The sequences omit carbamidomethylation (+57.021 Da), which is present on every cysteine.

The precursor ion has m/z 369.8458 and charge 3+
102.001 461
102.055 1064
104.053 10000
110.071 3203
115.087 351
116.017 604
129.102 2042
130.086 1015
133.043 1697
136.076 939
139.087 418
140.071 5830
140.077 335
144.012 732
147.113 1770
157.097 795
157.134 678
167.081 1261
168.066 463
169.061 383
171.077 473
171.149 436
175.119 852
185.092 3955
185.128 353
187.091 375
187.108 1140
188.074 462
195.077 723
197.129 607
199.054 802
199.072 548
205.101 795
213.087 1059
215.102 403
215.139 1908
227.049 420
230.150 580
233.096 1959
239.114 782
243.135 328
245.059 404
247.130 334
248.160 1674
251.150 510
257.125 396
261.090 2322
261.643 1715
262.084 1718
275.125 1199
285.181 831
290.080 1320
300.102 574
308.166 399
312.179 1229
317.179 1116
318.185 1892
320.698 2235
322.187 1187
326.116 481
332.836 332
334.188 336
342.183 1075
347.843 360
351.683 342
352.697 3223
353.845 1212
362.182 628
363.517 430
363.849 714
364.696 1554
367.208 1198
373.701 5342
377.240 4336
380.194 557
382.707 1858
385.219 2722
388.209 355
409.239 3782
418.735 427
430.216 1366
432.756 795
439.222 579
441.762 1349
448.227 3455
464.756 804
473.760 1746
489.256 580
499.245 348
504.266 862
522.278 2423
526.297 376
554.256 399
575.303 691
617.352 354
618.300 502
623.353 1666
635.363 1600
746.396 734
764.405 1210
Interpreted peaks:
mz,ion
102.06,imm. E
104.05,imm. M
110.07,imm. H
129.10,y1-H2O
130.09,y1-NH3
147.11,y1
185.09,a2
195.08,b2-H2O
205.10,internal TM-CO
213.09,b2
215.14,internal EI-CO
230.15,y2-H2O
233.10,internal TM
239.11,internal HT
243.14,internal EI
247.13,internal HH-CO
248.16,y2
251.15,internal IH
261.09,internal ME
261.64,y4²⁺
275.13,internal HH
318.19,y5²⁺
326.12,b3-H2O
332.84,y8³⁺
362.18,internal EIH-H2O
367.21,y3-H2O
373.70,y6-H2O²⁺
380.19,internal EIH
382.71,y6²⁺
385.22,y3
388.21,internal IHH
439.22,y7-H2O²⁺
448.23,y7²⁺
489.26,internal IHHT
504.27,y4-H2O
522.28,y4
617.35,y5-H2O
635.36,y5
746.40,y6-H2O
764.41,y6
Suggested sequence: (-17.03)-QTMEIHHTK, almost certain
PTMs: cyclisation to pyroglutamate on the N-terminus
Elemental formula: C47H74N14O15S
Calculated mass: 1106.5179 Da
Precursor mass error: -2.1 ppm
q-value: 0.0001
Precursor neutral mass: 1106.516 Da
Order not fixed by the main ion series: none

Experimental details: For digestion, trypsin was used. Acquisition: HCD on Orbitrap Exploris 480.